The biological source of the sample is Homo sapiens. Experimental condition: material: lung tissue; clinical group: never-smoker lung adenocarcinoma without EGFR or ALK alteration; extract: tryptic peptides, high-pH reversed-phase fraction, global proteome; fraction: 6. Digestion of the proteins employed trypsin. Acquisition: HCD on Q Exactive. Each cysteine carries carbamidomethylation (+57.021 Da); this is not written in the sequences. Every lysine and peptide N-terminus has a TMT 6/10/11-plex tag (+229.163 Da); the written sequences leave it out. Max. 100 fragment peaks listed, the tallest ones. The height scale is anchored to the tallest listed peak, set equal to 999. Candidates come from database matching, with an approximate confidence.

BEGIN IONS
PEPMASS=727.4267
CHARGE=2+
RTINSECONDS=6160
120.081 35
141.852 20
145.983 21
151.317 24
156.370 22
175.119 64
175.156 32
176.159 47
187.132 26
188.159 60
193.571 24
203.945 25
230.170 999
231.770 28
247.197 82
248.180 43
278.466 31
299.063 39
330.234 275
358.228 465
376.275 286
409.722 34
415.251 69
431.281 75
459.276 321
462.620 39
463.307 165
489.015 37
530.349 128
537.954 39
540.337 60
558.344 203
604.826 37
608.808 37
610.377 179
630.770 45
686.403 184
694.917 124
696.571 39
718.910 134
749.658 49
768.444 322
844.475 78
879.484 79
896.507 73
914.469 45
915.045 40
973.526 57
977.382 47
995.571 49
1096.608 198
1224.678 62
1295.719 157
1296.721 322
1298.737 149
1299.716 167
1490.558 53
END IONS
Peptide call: QTVQGTFSK
How sure: very strong, 99%
PTMs: only the fixed ones | Matched intensity: 64% | Bonds covered: 7 of 8 | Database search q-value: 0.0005 | Protein match: Uncharacterized protein C6orf132 (C6orf132, Q5T0Z8) | Residues: 5-13 | Taxon: Homo sapiens | Order not fixed by the main ion series: G5-T6
Ions assigned:
120.081,immonium F
230.170,tag ion
330.234,a1
358.228,b1
376.275,y1
431.281,a2
459.276,b2
463.307,y2
530.349,a3
540.337,b3-H2O
558.344,b3
610.377,y3
686.403,b4
718.910,prec-NH3++
768.444,y5
844.475,b6
879.484,y6-NH3
896.507,y6
973.526,b7-H2O
995.571,y7